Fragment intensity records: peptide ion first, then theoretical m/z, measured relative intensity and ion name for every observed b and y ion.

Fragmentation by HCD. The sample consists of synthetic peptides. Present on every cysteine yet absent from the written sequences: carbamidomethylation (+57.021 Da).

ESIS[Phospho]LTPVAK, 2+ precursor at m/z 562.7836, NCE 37
147.113	32	y1
217.082	13	b2
218.150	53	y2
317.218	10	y3
414.271	100	y4
515.319	52	y5
628.403	9	y6
795.401	11	y7

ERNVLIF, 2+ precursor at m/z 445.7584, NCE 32
166.086	46	y1
250.135	4	b4^2
279.170	8	y2
286.151	3	b2
400.194	10	b3
499.262	53	b4
612.346	100	b5
725.430	28	b6
761.467	1	y6

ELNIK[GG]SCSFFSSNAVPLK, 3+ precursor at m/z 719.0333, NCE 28
147.113	14	y1
243.134	11	b2
260.197	5	y2
357.177	19	b3
357.250	100	y3
456.318	8	y4
470.261	11	b4
481.769	4	y9^2
527.355	7	y5
555.303	2	y10^2
641.398	11	y6
670.819	5	b10^2
712.399	7	b5
714.335	2	b11^2
728.430	25	y7
799.431	3	b6
815.462	58	y8
843.419	25	y14^2
899.961	8	y15^2
948.451	3	b16^2
956.983	12	y16^2
962.531	43	y9
1046.494	5	b8
1109.599	10	y10
1193.562	6	b9
1196.631	9	y11
1340.630	3	b10
1443.694	6	y13